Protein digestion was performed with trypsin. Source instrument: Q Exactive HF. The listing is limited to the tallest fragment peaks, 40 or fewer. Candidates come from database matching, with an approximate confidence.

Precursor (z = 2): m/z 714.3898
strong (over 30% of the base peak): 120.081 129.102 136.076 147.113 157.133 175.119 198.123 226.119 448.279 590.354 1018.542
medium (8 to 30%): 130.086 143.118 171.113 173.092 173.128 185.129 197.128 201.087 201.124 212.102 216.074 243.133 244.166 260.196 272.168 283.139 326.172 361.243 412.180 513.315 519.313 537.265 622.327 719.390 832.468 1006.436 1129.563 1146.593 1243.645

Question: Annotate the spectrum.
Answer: 147.113 y1, 260.196 y2, 361.243 y3, 448.279 y4, 519.313 y5, 590.354 y6, 719.390 y7, 832.468 y8, 1018.542 y10, 1146.593 y11, 1243.645 y12, 622.327 y12(2+), 185.129 b2, 129.102 y1-H2O, 130.086 y1-NH3, 1129.563 y11-NH3, 157.133 a2, 173.092 internal EA-CO, 198.123 internal PQ-CO, 201.087 internal EA, 226.119 internal PQ, 243.133 internal EL, 283.139 internal PQG, 412.180 internal PQGE

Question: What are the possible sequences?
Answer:
- ALPQGELEAASTLK (secure, 99%)

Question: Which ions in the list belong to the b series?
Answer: b2.

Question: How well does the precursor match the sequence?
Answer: Calc. m/z 714.3907, error -1.2 ppm.